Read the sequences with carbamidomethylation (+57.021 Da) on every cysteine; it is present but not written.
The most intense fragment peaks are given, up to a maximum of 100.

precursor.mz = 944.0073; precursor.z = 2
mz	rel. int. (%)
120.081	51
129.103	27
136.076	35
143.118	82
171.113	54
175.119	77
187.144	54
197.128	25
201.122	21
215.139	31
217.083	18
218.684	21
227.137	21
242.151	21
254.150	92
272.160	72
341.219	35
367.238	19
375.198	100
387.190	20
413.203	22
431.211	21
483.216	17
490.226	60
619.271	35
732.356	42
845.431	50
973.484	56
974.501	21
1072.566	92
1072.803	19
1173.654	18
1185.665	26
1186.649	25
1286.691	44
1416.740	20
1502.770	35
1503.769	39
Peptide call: GLTLSETIVQLIEDAER (prob. 0.99)
Modifications: none
Formula: C81H139N21O30
Error: +0.2 ppm
Matched intensity: 79%
Bonds covered: 13 of 16
Source protein: Macrodomain Ter protein (matP, B4EVD5)
Location: 112-128
Species: Proteus mirabilis
Neutral mass: 1886.000 Da
Order taken from the database: G1-L2, S5-E6, A15-E16
Peak identities:
m/z 175.119: y1
m/z 375.198: y3
m/z 490.226: y4
m/z 619.271: y5
m/z 732.356: y6
m/z 845.431: y7
m/z 973.484: y8
m/z 1072.566: y9
m/z 1185.665: y10
m/z 1286.691: y11
m/z 1502.770: y13
m/z 171.113: b2
m/z 272.160: b3
m/z 254.150: b3-H2O
m/z 367.238: b4-H2O
m/z 143.118: a2
m/z 187.144: LT-CO internal
m/z 197.128: LT-H2O internal
m/z 201.122: LS internal
m/z 215.139: LT internal
m/z 217.083: SE internal
m/z 242.151: QL internal
m/z 341.219: IVQ internal
m/z 431.211: TLSE internal
m/z 1503.769: y13 M+1

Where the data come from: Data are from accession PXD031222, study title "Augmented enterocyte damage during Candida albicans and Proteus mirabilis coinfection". The study's record names Candida albicans and Proteus mirabilis HI4320. Recorded for this sample: strain: HI4320; medium: KBM cell culture medium; treatment: none (unconditioned medium); time: 5 h. The protease used was trypsin. Source instrument: Q Exactive HF.